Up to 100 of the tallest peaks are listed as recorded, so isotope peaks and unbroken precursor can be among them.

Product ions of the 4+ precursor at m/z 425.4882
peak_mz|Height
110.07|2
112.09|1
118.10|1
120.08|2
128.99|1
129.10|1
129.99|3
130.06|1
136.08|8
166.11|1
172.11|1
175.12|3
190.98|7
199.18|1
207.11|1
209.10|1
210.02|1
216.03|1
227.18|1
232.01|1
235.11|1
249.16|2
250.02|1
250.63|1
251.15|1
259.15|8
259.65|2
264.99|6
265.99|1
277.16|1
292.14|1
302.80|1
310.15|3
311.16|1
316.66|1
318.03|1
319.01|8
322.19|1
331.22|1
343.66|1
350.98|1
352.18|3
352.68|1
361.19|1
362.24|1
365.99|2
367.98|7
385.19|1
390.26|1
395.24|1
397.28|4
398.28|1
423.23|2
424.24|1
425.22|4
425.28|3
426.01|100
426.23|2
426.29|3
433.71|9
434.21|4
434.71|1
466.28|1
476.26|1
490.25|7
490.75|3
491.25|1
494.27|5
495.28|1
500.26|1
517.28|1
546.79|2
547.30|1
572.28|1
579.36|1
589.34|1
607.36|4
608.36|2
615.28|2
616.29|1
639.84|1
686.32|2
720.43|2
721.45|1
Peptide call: TAHIALLLYADGERR, probability 99%
PTMs: none; Formula: C75H123N23O22; Precursor mass error: +1.4 ppm; Intensity explained: 37%; Bonds covered: 11 of 14; Measured neutral mass: 1697.924 Da; Stretches of unproven order: T1-H3, G12-E13
Peaks accounted for:
175.12 y1
331.22 y2
166.11 y2 2+
517.28 y4
259.15 y4 2+
316.66 y5 2+
352.18 y6 2+
433.71 y7 2+
490.25 y8 2+
546.79 y9 2+
310.15 b3
423.23 b4
494.27 b5
607.36 b6
720.43 b7
500.26 y4-NH3
250.63 y4-NH3 2+
615.28 y5-NH3
686.32 y6-NH3
343.66 y6-NH3 2+
292.14 b3-H2O
476.26 b5-H2O
395.24 a4
466.28 a5
199.18 internal LL-CO
207.11 internal YA-CO
209.10 internal AH
227.18 internal LL
235.11 internal YA
249.16 internal LY-CO
251.15 internal HI
277.16 internal LY
322.19 internal AHI
110.07 H immonium
112.09 R-NH3 immonium
136.08 Y immonium
259.65 y4 2+ iso1
311.16 b3 iso1
352.68 y6 2+ iso1
424.24 b4 iso1
434.21 y7 2+ iso1
434.71 y7 2+ iso2
490.75 y8 2+ iso1
491.25 y8 2+ iso2
495.28 b5 iso1
547.30 y9 2+ iso1
608.36 b6 iso1
616.29 y5-NH3 iso1

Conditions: The protein sample was treated with trypsin for digestion.